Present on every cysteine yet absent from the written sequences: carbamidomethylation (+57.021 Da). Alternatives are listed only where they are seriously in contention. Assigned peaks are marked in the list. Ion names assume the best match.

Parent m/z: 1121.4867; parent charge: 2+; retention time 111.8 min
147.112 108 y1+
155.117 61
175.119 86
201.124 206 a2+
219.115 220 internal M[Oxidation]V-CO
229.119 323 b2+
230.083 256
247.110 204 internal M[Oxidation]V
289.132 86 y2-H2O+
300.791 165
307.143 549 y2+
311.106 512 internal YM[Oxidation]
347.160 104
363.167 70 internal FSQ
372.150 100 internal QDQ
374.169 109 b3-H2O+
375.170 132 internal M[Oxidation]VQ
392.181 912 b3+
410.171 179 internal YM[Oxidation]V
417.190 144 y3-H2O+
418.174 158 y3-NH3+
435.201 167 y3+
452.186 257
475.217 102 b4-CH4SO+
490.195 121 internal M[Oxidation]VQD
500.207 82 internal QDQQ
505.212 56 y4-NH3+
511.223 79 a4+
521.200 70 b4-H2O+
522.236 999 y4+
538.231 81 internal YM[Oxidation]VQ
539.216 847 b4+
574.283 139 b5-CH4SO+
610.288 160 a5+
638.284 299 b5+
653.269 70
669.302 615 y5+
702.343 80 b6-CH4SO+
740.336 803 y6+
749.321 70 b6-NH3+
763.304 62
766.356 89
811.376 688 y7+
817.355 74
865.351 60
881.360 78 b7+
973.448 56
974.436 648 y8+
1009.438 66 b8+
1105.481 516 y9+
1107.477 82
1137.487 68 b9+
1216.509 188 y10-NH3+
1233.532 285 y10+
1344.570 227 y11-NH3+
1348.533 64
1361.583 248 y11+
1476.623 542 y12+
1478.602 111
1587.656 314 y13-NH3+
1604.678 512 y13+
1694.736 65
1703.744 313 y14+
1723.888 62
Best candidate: DLYM[Oxidation]VQDQQMYAAFSQCK - very high, 99%
Modified residues: oxidation on M4; Precursor error: +2.1 ppm; Matched intensity: 89%; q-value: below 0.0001; Precursor neutral mass: 2240.959 Da

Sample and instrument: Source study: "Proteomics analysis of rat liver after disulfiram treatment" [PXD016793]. The biological source of the sample is Rattus norvegicus. Recorded for this sample: strain: Sprague-Dawley; material: liver; treatment: disulfiram; dose: 100 mg/kg body weight; medium: standard diet; time: 12 weeks. Proteins were subjected to digestion with trypsin. The mass spectrometer used was Q Exactive, with HCD as the fragmentation method.